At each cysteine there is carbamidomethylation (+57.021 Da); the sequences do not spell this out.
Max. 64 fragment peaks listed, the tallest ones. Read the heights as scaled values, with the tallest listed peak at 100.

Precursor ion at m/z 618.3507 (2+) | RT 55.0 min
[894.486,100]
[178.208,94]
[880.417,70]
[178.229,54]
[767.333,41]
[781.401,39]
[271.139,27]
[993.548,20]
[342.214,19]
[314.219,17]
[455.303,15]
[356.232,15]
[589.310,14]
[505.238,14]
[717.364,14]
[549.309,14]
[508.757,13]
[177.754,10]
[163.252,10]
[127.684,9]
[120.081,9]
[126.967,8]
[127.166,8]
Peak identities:
549.309	y4+
781.401	y6+
894.486	y7+
993.548	y8+
342.214	b2+
455.303	b3+
314.219	a2+
120.081	Imm-F
Possible identities:
- K[GG]VITMFVQR: secure
Mods: a diglycine remnant of ubiquitin on K1 | Formula: C55H94N16O14S | Calculated mass: 1234.6856 Da | Explained intensity: 37% | Cleavages seen: 4 of 8 | Organism: Homo sapiens | Stretches of unproven order: T4-M5, F6-R9

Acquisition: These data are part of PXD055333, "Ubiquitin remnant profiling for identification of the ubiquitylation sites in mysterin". The sample was prepared from Homo sapiens. Conditions of this sample: strain: HEK293T; material: cells; extract: K-ε-GG ubiquitin remnant peptide enrichment. Digest: trypsin. Measured on Orbitrap Fusion Lumos (HCD).